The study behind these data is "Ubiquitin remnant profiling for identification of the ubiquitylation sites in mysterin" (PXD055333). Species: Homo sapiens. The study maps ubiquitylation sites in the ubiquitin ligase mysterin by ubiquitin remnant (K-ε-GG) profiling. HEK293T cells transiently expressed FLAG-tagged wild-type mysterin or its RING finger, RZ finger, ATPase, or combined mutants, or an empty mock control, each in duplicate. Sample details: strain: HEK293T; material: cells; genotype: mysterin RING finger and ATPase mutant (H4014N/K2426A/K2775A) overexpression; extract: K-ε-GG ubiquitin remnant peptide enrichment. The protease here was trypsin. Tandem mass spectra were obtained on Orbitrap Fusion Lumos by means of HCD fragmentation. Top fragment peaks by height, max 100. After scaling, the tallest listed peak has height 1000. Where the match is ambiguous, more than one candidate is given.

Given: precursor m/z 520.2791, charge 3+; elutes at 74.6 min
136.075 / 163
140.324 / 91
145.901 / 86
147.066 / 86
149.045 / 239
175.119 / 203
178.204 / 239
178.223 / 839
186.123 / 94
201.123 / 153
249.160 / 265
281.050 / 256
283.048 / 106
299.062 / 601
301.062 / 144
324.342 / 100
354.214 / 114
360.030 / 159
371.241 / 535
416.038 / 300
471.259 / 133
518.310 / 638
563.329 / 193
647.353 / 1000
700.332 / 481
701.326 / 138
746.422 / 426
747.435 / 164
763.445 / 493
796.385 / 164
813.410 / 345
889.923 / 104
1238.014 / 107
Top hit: DK[+114.0429]INDLVEFPVR [99%]
Modified residues: a diglycine remnant of ubiquitin on K2; Precursor mass error: +0.2 ppm; Bond coverage: 7 of 11; Protein's organism: Homo sapiens; Order not fixed by the main ion series: D1-I3, N4-D5, P10-V11
Peaks accounted for: 175.119 y1 | 186.123 y3(2+) | 354.214 y3-17 | 371.241 y3 | 471.259 b3 | 518.310 y4 | 647.353 y5 | 700.332 b5 | 746.422 y6 | 796.385 b6-17 | 813.410 b6